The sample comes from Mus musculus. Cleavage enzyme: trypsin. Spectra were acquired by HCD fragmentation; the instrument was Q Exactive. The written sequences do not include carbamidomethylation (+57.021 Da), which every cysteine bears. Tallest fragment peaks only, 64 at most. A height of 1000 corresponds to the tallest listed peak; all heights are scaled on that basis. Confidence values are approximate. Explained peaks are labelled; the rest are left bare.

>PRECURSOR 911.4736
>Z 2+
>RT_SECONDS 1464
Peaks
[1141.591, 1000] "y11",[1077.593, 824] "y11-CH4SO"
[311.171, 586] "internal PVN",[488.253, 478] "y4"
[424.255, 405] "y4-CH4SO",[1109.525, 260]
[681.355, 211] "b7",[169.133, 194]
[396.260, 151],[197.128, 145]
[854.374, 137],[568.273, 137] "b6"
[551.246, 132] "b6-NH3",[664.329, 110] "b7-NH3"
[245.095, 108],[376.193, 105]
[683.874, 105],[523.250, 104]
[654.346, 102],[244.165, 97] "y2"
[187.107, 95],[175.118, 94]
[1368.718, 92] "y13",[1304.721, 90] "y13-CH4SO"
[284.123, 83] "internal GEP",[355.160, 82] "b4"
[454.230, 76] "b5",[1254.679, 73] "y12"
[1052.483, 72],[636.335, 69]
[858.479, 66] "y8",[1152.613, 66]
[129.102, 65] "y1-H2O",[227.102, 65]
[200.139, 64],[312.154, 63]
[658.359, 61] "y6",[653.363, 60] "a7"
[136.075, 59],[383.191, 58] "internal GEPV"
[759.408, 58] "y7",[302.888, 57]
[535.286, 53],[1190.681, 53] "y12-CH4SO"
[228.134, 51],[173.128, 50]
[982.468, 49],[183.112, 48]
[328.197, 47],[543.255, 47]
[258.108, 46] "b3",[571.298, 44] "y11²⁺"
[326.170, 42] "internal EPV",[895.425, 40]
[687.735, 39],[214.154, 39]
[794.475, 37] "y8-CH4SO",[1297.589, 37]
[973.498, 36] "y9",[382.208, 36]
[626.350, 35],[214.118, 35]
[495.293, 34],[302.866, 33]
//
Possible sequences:
1) AGEPVNIPADVTGLPM(ox)PK (0.99)
Formula: C80H132N20O26S; Calculated monoisotopic mass: 1820.9342 Da; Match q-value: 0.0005; Source protein: Titin (Ttn, A2ASS6); Species: Mus musculus; Measured neutral mass: 1820.933 Da